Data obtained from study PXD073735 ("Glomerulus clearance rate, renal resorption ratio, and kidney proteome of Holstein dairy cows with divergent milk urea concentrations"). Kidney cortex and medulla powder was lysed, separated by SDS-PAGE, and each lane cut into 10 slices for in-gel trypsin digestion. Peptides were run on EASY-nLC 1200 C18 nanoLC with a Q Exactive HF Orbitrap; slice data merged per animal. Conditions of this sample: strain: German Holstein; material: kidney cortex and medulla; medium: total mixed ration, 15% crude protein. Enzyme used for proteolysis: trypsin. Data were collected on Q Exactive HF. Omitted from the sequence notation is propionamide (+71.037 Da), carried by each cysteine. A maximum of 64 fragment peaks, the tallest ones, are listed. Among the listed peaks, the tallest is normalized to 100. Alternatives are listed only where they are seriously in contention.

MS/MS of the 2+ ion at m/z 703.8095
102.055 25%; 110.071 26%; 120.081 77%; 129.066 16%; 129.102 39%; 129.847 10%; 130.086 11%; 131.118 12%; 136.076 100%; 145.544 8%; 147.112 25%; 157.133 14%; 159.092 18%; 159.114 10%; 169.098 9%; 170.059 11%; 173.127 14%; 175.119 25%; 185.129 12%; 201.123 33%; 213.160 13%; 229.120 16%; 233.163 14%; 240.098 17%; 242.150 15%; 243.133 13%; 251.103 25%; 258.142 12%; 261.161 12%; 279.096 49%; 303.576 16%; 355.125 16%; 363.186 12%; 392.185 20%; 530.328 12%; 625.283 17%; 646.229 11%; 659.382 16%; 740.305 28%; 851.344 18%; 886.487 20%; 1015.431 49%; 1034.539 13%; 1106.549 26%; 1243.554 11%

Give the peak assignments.
102.055: immonium E, 120.081: immonium F, 129.102: y1-H2O, 130.086: y1-NH3, 136.076: immonium Y, 147.112: y1, 201.123: int. DI-CO, 229.120: int. DI, 233.163: int. IF-CO, 251.103: a2, 258.142: y2-H2O, 261.161: int. IF, 279.096: b2, 363.186: y3, 392.185: b3, 625.283: y5, 740.305: y6, 851.344: y7-NH3, 1015.431: y8, 1243.554: y10

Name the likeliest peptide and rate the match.
YDIFQDFDSEK
Posterior probability: 0.99
Lower-ranked matches: nothing close

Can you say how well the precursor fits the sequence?
m/z calculated: 703.8092. Resulting error: +0.5 ppm.